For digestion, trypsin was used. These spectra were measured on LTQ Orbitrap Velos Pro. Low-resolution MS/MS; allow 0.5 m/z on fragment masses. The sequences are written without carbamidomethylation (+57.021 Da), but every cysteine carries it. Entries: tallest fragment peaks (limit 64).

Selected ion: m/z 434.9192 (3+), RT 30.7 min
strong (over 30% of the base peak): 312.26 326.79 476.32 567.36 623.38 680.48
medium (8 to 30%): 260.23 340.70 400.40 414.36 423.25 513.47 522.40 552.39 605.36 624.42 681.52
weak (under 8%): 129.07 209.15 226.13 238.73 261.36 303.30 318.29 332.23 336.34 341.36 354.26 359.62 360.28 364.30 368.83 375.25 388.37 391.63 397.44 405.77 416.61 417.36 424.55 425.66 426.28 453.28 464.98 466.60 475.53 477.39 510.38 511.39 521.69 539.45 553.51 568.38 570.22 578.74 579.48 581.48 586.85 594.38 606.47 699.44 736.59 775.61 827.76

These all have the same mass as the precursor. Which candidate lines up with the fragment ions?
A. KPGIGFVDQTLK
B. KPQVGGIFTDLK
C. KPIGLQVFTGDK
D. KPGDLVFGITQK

Option B, KPQVGGIFTDLK.

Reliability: very strong, 99%
Peak annotations: 260.23 is y2 | 375.25 is y3 | 476.32 is y4 | 623.38 is y5 | 312.26 is y5^2 | 368.83 is y6^2 | 397.44 is y7^2 | 539.45 is y10^2 | 226.13 is b2 | 453.28 is b4 | 510.38 is b5 | 567.36 is b6 | 680.48 is b7 | 340.70 is b7^2 | 414.36 is b8^2 | 464.98 is b9^2 | 522.40 is b10^2 | 605.36 is y5-H2O | 513.47 is b10-H2O^2 | 477.39 is y4 13C | 511.39 is b5 13C | 568.38 is b6 13C | 606.47 is y5-H2O 13C | 624.42 is y5 13C | 681.52 is b7 13C